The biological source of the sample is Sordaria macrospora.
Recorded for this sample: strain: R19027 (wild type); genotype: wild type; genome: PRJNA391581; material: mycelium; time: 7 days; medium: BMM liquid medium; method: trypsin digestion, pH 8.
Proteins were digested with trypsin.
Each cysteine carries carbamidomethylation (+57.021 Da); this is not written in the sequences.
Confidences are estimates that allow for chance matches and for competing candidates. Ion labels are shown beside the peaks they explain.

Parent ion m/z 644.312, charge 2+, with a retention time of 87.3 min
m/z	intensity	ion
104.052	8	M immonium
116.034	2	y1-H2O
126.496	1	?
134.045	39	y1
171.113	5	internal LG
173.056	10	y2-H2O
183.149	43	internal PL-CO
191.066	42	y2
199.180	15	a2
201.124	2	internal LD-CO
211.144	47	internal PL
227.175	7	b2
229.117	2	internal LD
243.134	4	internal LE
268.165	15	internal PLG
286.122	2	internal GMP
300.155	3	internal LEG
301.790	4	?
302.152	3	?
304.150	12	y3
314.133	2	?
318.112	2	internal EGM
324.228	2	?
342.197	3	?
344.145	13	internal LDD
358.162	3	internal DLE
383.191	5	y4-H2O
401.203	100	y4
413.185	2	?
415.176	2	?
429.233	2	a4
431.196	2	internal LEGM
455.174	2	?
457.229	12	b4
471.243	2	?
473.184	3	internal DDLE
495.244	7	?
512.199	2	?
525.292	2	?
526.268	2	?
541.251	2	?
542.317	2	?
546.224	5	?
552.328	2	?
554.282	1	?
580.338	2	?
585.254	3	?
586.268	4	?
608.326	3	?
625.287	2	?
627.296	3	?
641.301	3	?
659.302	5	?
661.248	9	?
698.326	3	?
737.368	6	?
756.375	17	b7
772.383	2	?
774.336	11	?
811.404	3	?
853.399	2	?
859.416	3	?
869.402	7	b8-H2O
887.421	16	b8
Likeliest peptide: LLDDLEGMPLGD (99%)
Modifications: none
Formula: C55H90N12O21S
Share of listed intensity explained: 80%
Cleavages seen: 7 of 11
From protein: Sorting nexin MVP1 (SMACR_02076, A0A8S8ZVA5)
Organism: Sordaria macrospora
Neutral mass: 1286.609 Da